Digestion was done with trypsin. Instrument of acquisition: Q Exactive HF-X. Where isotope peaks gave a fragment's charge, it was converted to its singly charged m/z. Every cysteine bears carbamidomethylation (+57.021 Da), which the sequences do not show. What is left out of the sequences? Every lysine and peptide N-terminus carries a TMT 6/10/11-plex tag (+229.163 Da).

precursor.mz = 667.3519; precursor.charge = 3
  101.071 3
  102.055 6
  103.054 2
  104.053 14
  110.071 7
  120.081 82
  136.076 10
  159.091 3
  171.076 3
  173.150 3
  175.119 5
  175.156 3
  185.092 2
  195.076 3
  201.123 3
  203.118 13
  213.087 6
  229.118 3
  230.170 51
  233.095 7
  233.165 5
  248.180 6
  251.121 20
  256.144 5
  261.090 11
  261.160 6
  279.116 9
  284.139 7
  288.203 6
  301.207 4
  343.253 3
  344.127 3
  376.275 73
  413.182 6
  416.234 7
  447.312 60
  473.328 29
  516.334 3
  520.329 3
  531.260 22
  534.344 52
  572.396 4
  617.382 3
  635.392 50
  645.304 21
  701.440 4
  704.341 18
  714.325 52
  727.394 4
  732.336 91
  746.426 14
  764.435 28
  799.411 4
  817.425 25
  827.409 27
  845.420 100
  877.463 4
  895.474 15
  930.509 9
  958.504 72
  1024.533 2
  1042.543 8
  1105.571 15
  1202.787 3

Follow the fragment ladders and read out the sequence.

The precursor is at m/z 667.3519, its charge is 3+, and its neutral mass is 1999.034 Da.

Beginning at water plus a proton (19.018), read the y ions from the C-terminus:
y1 376.275: +357.257 = K(+229.16)
y2 447.312: +71.037 = A
y3 534.344: +87.032 = S
y4 635.392: +101.048 = T
y5 764.435: +129.043 = E
y6 895.474: +131.039 = M
y7 1042.543: +147.069 = F
Going from the last y ion to the whole peptide (MH+): 957.50 = a stretch of undetermined residues

b ions in order from the N-terminus, measured from a proton (1.007):
b1 301.207: +300.200 = A with the terminal +229.16
b2 416.234: +115.027 = D
b3 531.260: +115.026 = D
b4 645.304: +114.044 = N
b5 732.336: +87.032 = S
b6 845.420: +113.084 = L/I
b7 958.504: +113.084 = L/I
b8 1105.571: +147.067 = F

We match the spectrum to ADDNSLLFMETSAK, calculated mass 1999.034 Da. The masses do not tell L from I, so that choice is not read from the ladders.

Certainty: high, 99%
Fragment annotation:
845.42 b6
732.34 b5
120.08 immonium F
376.28 y1
958.50 b7
447.31 y2
714.33 b5-H2O
534.34 y3
230.17 cleaved tag
635.39 y4
764.44 y5
827.41 b6-H2O
817.43 a6
531.26 b3
645.30 b4
251.12 internal FM-CO
704.34 a5
895.47 y6
1105.57 b8
746.43 y5-H2O
104.05 immonium M
261.09 internal ME
279.12 internal FM
930.51 a7
1042.54 y7
416.23 b2
233.10 internal ME-CO
261.16 internal LF
102.06 immonium E
233.17 internal LF-CO
301.21 b1
877.46 y6-H2O
516.33 y3-H2O
201.12 internal SL
617.38 y4-H2O
1024.53 y7-H2O